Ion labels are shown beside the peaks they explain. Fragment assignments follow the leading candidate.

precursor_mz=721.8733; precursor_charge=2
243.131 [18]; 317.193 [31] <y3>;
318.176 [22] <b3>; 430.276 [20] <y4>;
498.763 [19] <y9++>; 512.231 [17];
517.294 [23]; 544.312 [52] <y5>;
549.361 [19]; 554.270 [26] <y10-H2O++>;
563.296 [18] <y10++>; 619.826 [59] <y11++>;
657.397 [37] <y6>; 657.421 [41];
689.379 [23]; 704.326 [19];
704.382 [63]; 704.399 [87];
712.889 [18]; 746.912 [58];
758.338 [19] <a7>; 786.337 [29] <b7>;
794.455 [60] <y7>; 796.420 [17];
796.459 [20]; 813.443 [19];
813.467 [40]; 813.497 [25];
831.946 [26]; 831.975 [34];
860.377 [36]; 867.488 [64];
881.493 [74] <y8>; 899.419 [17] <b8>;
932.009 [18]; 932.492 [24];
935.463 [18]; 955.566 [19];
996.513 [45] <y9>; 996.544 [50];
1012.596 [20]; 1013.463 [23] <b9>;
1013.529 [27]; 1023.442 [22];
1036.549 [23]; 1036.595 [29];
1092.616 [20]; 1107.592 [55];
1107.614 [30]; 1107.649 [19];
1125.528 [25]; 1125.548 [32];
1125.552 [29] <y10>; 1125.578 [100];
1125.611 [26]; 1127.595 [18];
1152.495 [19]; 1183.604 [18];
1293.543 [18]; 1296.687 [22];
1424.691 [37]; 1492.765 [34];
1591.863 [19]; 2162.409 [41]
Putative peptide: GFIEDSHLNIAAR (99%)
Formula: C63H99N19O20
Precursor error: +0.5 ppm
Share of listed intensity explained: 29%
Backbone bonds with an ion: 9 of 12
Measured neutral mass: 1441.732 Da

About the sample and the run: Cleaved with trypsin. Mass spectrometer: Q Exactive HF.